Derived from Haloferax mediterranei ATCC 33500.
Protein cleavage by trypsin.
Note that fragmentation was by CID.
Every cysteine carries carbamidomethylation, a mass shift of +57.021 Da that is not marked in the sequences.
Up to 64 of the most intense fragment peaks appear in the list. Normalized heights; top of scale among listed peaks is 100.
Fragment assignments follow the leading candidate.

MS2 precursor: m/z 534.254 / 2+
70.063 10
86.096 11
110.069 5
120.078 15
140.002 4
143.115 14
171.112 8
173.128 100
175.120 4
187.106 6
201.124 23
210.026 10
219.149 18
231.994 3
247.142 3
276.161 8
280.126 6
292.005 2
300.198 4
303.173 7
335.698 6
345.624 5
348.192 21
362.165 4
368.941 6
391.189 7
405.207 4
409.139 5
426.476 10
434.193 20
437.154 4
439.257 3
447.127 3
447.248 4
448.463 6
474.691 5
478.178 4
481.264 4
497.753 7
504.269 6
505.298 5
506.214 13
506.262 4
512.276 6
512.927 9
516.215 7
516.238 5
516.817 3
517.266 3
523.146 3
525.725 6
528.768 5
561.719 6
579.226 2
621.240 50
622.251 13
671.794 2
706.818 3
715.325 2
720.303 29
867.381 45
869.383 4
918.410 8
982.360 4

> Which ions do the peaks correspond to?
86.096 immonium L/I, 120.078 immonium F, 173.128 a2, 175.120 y1, 201.124 b2, 219.149 int FV-CO, 247.142 int FV, 276.161 y2, 348.192 b3, 362.165 int FVD, 391.189 y3, 434.193 y7 2+, 447.248 b4, 506.214 y4, 525.725 p-NH3 2+, 621.240 y5, 720.303 y6, 867.381 y7

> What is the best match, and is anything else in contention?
{"SIFVDDDTR": "very high, 99%"}

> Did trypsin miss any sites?
No, none.

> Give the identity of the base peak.
The signal at m/z 173.128 corresponds to a2, namely the first 2 residues (SI), charge 1+, minus CO.

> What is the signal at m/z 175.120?
That's y1 at m/z 175.120, in other words the last residue (R), charge 1+.

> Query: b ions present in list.
b2, b3 and b4.